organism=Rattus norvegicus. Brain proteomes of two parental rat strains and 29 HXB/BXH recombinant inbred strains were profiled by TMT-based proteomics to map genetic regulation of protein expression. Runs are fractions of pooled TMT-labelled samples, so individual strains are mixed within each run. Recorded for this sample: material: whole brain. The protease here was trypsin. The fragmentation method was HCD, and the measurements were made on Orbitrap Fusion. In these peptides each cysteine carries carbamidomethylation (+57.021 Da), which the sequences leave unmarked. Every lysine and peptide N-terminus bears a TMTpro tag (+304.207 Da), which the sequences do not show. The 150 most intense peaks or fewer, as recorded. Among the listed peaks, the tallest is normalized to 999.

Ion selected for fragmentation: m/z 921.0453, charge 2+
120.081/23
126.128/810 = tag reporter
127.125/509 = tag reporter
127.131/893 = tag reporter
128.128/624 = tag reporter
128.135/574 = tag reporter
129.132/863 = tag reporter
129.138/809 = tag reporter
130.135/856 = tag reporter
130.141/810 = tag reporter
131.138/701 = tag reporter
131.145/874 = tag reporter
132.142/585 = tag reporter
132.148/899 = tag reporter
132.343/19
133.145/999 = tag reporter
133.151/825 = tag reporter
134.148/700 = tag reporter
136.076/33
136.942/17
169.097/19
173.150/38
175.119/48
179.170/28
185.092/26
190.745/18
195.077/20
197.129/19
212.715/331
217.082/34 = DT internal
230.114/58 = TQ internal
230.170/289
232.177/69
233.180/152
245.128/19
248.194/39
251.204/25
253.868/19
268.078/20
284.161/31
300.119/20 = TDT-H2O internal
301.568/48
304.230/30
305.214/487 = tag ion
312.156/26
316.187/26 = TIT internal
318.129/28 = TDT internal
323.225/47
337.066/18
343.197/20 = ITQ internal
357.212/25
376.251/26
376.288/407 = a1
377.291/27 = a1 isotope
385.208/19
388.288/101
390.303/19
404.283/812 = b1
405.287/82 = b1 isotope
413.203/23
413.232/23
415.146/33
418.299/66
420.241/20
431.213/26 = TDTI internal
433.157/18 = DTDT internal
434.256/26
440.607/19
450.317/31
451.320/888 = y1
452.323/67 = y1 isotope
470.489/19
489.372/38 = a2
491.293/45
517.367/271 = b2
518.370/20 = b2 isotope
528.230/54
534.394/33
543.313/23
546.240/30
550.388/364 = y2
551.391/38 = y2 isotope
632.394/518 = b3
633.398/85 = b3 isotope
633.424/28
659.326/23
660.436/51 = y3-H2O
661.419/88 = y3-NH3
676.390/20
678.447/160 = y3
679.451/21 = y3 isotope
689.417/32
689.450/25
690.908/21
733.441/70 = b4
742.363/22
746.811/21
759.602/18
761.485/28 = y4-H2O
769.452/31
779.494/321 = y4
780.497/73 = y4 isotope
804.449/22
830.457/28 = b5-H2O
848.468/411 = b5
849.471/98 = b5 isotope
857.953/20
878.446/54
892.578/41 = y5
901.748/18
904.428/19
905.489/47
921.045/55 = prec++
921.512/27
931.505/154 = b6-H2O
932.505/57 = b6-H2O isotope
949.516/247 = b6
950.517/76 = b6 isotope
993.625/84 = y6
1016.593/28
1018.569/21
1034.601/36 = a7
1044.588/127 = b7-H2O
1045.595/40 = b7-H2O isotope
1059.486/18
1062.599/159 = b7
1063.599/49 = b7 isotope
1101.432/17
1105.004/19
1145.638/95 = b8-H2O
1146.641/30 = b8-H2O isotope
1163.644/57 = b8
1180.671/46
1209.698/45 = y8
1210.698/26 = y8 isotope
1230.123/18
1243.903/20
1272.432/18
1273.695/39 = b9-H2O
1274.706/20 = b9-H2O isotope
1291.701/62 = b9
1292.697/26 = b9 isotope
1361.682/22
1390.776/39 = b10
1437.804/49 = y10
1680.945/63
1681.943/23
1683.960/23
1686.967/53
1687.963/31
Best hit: VLDTDTITQVK 99%
Formula: C69[13C]14H143N15[15N]4O26
Monoisotopic mass: 1840.0803 Da
Precursor mass error: -2.3 ppm
Bond coverage: 10 of 10
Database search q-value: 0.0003
Protein: Plexin-B3 (Plxnb3, D3ZLH5)
Precursor neutral mass: 1840.076 Da